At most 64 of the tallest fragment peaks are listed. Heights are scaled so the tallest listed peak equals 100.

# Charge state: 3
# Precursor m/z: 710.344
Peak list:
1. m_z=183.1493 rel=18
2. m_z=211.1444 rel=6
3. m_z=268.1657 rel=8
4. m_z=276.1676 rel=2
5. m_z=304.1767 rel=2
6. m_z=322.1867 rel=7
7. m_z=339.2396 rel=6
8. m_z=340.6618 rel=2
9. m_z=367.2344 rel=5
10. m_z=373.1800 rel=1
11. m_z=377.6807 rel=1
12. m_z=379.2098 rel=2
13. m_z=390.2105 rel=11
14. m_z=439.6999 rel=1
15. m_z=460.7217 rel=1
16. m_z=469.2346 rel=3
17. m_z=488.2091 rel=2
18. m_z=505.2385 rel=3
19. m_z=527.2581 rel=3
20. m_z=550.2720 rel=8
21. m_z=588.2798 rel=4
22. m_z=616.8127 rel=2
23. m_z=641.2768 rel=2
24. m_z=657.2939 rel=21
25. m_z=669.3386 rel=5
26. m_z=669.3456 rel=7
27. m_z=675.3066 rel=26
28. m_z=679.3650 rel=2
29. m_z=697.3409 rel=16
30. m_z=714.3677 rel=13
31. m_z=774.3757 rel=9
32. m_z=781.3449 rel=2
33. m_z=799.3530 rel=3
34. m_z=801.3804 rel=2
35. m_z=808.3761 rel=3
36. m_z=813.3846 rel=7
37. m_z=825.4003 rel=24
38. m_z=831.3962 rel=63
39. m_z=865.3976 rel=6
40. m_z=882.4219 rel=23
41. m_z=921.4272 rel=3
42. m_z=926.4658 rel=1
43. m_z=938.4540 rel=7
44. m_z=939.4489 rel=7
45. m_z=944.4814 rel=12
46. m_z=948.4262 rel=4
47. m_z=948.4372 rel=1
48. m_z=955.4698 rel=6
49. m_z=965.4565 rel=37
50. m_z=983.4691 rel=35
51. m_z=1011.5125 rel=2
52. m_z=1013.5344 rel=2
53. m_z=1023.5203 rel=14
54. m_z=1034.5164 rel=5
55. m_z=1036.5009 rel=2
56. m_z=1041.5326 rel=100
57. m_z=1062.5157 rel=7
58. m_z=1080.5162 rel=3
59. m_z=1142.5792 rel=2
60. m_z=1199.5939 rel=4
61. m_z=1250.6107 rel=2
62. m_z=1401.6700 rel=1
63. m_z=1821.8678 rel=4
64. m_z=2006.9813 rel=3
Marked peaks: -
Peptide call: no peptide assigned
Observed mass: 2128.010 Da

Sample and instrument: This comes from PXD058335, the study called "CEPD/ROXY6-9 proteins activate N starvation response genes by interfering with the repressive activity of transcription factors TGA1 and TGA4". Source species: Arabidopsis thaliana. Sample conditions: strain: Col-0; material: root; treatment: biotin 150 µM, 1 h; extract: streptavidin pull-down of biotinylated proteins. Cleaved with trypsin. Note that the instrument was Q Exactive HF. Processing: isotope clusters collapsed and converted to charge 1; other peaks left as measured.